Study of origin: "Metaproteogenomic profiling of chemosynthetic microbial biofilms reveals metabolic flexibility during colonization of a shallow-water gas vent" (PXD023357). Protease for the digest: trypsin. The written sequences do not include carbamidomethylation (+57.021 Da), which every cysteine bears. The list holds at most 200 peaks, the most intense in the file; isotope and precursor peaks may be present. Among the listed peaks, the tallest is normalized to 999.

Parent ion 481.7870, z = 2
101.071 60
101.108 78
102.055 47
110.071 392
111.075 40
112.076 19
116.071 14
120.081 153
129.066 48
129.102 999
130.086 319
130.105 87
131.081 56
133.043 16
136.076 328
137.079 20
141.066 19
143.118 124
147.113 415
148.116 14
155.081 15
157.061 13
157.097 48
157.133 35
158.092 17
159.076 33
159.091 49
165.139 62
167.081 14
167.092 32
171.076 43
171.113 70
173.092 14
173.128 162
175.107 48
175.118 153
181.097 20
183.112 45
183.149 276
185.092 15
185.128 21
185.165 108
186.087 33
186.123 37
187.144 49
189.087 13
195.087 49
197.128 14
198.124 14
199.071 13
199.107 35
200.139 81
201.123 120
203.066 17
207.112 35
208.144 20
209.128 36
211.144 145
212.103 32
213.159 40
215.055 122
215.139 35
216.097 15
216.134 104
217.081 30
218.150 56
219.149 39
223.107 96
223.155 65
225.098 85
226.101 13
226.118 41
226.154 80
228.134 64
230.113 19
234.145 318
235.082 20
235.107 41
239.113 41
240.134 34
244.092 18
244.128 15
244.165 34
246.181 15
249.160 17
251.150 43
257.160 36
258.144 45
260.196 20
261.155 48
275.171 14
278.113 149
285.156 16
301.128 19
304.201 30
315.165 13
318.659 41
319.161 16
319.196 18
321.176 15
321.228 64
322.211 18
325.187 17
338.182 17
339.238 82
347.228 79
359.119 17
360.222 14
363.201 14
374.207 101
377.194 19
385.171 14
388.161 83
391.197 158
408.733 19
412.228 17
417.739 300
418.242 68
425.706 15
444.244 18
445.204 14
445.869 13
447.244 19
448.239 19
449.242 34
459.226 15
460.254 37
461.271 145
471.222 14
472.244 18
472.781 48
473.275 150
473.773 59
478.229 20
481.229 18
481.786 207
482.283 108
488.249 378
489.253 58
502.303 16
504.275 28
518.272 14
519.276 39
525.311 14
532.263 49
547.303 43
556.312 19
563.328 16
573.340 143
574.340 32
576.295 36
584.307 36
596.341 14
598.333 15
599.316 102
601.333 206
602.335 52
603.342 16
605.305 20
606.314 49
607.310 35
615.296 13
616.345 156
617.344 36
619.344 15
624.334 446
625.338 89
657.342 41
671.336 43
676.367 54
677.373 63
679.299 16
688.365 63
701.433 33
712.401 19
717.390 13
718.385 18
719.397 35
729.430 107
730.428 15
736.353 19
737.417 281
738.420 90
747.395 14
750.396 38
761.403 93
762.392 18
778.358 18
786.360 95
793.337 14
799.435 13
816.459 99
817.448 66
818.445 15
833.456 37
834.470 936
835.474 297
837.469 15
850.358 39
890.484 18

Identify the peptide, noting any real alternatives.
1. KPIYNISK (99%)

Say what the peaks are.
101.108	a1
129.102	y1-H2O
130.086	y1-NH3
130.105	y1-H2O iso1
136.076	Y immonium
137.079	Y immonium iso1
147.113	y1
148.116	y1 iso1
173.128	int. IS-CO
183.112	int. IS-H2O
183.149	int. PI-CO
200.139	int. NI-CO
201.123	int. IS
208.144	b2-H2O
209.128	b2-NH3
211.144	int. PI
216.134	y2-H2O
226.154	b2
228.134	int. NI
234.145	y2
278.113	int. YN
315.165	int. NIS
321.228	b3-H2O
322.211	b3-NH3
339.238	b3
347.228	y3
374.207	int. PIY
391.197	int. IYN
408.733	b7++
417.739	y7++
418.242	y7++ iso1
444.244	y4-NH3
461.271	y4
472.781	p-H2O++
473.275	p-NH3++
473.773	p-NH3++ iso1
478.229	int. YNIS
481.786	p++
482.283	p++ iso1
488.249	int. PIYN
489.253	int. PIYN iso1
502.303	b4
598.333	b5-H2O
599.316	b5-NH3
601.333	int. PIYNI
602.335	int. PIYNI iso1
603.342	int. PIYNI iso2
616.345	b5
617.344	b5 iso1
624.334	y5
625.338	y5 iso1
688.365	int. PIYNIS
701.433	a6
712.401	b6-NH3
729.430	b6
730.428	b6 iso1
737.417	y6
738.420	y6 iso1
799.435	b7-NH3
816.459	b7
817.448	y7-NH3
818.445	y7-NH3 iso1
834.470	y7
835.474	y7 iso1